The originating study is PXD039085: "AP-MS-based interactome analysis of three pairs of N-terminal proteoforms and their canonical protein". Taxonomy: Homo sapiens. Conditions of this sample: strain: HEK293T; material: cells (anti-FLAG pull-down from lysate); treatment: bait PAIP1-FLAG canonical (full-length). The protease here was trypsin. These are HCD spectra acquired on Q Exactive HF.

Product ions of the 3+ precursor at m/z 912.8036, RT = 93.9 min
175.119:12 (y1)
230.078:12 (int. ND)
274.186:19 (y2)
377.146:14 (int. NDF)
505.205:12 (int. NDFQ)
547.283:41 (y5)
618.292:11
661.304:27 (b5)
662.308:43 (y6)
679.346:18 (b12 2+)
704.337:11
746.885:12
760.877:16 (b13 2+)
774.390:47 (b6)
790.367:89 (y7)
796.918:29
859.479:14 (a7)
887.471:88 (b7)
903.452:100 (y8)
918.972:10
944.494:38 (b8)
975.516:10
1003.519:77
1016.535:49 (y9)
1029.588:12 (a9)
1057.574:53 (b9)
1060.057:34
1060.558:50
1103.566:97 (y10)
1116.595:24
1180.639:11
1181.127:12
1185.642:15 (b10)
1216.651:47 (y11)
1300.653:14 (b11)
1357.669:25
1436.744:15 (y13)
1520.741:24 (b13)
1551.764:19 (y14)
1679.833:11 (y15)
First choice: RNDFQLIGIQDGYLSLLQDSGEVR - 0.99
Elemental formula: C119H190N34O40
Intensity explained: 75%
Measured neutral mass: 2735.389 Da
Order not fixed by the main ion series: R1-Q5, S20-E22